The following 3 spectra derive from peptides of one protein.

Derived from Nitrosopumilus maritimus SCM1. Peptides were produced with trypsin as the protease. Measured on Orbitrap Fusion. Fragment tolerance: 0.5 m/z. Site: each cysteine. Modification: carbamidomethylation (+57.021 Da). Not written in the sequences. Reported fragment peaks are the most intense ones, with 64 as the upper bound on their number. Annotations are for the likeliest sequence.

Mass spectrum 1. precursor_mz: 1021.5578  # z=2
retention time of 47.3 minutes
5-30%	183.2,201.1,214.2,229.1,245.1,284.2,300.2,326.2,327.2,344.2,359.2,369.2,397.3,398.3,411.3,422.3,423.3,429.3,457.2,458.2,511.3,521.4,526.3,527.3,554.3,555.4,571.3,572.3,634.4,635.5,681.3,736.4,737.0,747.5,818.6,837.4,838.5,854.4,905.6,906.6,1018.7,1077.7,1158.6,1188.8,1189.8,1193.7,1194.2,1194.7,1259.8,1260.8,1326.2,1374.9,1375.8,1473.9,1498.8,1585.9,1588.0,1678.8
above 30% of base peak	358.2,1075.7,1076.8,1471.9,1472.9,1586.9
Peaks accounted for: 201.1 a2, 229.1 b2, 358.2 b3, 359.2 b3 iso1, 422.3 y4, 423.3 y4 iso1, 429.3 a4, 457.2 b4, 521.4 y5, 554.3 b5-17, 571.3 b5, 572.3 b5 iso1, 634.4 y6, 736.4 y15^2, 747.5 y7, 818.6 y8, 837.4 b8-17, 854.4 b8, 905.6 y9, 906.6 y9 iso1, 1018.7 y10, 1075.7 y11, 1076.8 y11 iso1, 1188.8 y12, 1189.8 y12 iso1, 1259.8 y13, 1260.8 y13 iso1, 1374.9 y14, 1471.9 y15, 1472.9 y15 iso1, 1585.9 y16
Proposed peptide: IDEVNPDAIGLSALLVSTSK (confidence 99%)

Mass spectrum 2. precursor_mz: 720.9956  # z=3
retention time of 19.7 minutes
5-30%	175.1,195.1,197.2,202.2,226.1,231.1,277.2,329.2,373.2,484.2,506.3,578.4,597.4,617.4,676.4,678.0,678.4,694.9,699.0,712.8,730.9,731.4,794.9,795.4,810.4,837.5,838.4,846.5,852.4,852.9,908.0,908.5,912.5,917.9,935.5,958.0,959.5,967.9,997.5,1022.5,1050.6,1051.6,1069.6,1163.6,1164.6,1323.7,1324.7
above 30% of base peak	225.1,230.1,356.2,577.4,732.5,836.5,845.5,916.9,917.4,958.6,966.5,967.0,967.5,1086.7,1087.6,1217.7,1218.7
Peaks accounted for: 175.1 y1, 202.2 a2, 230.1 b2, 329.2 b3, 506.3 y4, 577.4 y5, 578.4 y5 iso1, 676.4 y6, 730.9 y12^2, 794.9 y14^2, 810.4 a8, 836.5 y7, 837.5 y7 iso1, 852.4 y15^2, 908.0 y16-18^2, 916.9 y16^2, 935.5 y8, 966.5 y17^2, 1050.6 y9, 1163.6 y10, 1164.6 y10 iso1, 1323.7 y11
Proposed peptide: TQVEDGAHCLDVCVATTER (confidence 99%)

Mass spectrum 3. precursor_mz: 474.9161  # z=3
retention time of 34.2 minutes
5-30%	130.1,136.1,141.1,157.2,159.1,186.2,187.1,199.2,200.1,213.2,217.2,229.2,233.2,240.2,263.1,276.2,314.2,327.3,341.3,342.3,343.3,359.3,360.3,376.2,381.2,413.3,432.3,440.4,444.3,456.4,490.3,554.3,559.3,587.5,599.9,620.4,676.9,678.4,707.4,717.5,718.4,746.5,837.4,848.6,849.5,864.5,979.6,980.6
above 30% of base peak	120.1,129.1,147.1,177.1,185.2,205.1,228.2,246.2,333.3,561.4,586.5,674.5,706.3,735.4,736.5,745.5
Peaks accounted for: 120.1 imm. F, 129.1 y1-18, 147.1 y1, 159.1 a2, 187.1 b2, 228.2 y2-18, 246.2 y2, 341.3 y3-18, 359.3 y3, 444.3 b4, 490.3 y8^2, 554.3 y9^2, 559.3 b5, 586.5 y5, 587.5 y5 iso1, 706.3 b6, 707.4 b6 iso1, 717.5 y6, 718.4 y6 iso1, 837.4 b7, 864.5 y7, 979.6 y8, 980.6 y8 iso1
Proposed peptide: ADEKDFMLNLVK (confidence 99%)

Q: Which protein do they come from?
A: Methionine synthase (Nmar_1267, A9A1I4).

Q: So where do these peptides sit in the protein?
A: TQVEDGAHCLDVCVATTER (54-72), ADEKDFMLNLVK (73-84), IDEVNPDAIGLSALLVSTSK (473-492).

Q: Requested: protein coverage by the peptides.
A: Together they cover 51 out of 832 residues (6%).